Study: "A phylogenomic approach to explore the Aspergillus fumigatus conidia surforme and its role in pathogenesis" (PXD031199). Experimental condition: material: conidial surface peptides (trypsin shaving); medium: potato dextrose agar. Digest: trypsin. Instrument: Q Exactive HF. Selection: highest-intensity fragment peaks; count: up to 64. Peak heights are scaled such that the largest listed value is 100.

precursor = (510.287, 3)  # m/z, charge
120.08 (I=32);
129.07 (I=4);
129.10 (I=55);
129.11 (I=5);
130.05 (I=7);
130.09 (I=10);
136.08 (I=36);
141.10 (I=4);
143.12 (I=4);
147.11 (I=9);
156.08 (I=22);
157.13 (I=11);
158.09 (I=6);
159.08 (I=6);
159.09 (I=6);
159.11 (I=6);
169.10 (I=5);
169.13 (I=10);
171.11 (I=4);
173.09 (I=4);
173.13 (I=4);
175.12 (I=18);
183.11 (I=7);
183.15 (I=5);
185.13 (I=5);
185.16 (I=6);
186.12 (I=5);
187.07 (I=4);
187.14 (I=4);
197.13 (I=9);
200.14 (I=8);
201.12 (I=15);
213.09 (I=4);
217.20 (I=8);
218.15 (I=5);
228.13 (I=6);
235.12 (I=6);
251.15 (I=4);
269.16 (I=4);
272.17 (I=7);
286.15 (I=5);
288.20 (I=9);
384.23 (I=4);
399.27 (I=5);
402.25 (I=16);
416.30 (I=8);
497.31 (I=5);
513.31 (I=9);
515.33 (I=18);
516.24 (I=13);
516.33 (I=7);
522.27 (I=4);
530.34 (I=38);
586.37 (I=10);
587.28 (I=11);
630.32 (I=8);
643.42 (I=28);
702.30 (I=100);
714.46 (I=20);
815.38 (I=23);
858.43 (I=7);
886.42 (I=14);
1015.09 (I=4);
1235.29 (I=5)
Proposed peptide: (ac)-SRTEADLAINIRK (prob. 99%)
Molecular formula: C64H113N21O22
Explained intensity: 55%
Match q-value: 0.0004
Precursor neutral mass: 1527.839 Da
Fragment assignments: [(702.30, "b6"), (129.10, "y1-18"), (530.34, "y4"), (643.42, "y5"), (815.38, "b7"), (714.46, "y6"), (886.42, "b8"), (516.24, "b4"), (587.28, "b5"), (157.13, "LA-28 internal"), (130.09, "y1-17"), (513.31, "y4-17"), (147.11, "y1"), (200.14, "y3-17(2+)"), (416.30, "y3"), (858.43, "a8"), (130.05, "b1"), (159.08, "AD-28 internal"), (228.13, "IN internal"), (399.27, "y3-17"), (129.11, "imm. R"), (286.15, "b2"), (185.13, "LA internal"), (187.07, "AD internal"), (384.23, "NIR internal")]